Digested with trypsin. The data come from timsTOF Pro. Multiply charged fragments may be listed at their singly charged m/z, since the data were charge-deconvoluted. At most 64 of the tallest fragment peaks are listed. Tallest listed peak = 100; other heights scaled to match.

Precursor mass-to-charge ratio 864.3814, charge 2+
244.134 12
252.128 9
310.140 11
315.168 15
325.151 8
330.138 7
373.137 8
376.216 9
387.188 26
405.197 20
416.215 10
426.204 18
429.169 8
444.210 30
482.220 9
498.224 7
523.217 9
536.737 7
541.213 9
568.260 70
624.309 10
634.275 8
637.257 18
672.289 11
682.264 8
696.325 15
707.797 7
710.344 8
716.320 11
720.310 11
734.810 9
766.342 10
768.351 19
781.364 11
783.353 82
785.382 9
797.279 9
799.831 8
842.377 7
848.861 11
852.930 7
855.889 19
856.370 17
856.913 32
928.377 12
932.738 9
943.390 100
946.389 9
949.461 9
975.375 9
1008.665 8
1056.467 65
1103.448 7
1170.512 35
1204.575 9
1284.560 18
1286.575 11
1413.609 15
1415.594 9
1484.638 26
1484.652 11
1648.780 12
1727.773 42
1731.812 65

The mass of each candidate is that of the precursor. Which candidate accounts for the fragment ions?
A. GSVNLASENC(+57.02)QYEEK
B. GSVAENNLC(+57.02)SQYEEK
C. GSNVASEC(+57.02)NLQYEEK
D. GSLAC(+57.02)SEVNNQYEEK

B, i.e. GSVAENNLC(+57.02)SQYEEK. Number of matched b and y ions: 5 for A, 15 for B, 3 for C and 3 for D.

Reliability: 0.99
Explained peaks:
ion	m/z
b3+	244.134
b4+	315.168
y3-H2O+	387.188
y3+	405.197
a5+	416.215
b5-H2O+	426.204
b5+	444.210
y4+	568.260
y10-NH3++	634.275
b7+	672.289
y5+	696.325
b8-NH3+	768.351
y6+	783.353
b8+	785.382
b9-NH3+	928.377
y7+	943.390
y8+	1056.467
y9+	1170.512
y10+	1284.560
y11+	1413.609
y12+	1484.638